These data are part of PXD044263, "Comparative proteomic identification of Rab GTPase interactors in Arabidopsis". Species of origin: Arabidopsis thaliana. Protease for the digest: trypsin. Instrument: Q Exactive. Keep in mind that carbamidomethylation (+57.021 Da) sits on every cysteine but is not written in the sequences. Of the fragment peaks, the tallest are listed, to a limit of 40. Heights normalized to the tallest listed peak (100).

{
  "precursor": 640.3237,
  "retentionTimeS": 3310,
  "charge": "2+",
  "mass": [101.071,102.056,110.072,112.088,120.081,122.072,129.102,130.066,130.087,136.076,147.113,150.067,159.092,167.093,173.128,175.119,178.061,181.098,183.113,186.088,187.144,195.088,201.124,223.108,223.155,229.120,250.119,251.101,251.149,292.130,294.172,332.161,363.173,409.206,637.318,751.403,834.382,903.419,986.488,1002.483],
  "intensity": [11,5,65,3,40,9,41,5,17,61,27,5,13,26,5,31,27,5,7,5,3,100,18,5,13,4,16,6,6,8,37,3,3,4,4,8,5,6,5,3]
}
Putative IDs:
- GHVSYVDLDFK: very likely, 90%
PTMs: none
Formula: C59H86N14O18
Calculated monoisotopic mass: 1278.6245 Da
Explained intensity: 64%
Measured neutral mass: 1278.633 Da
Stretches of unproven order: G1-H2, S4-V6, D7-L8, D9-F10
What each peak is: b2 = 195.088, immonium H = 110.072, immonium Y = 136.076, y1-H2O = 129.102, immonium F = 120.081, y1 = 147.113, a2 = 167.093, internal DL-CO = 201.124, y1-NH3 = 130.087, internal SY = 251.101, y8 = 986.488, internal SY-CO = 223.108, y5 = 637.318, internal DL = 229.120, y3 = 409.206, b4-H2O = 363.173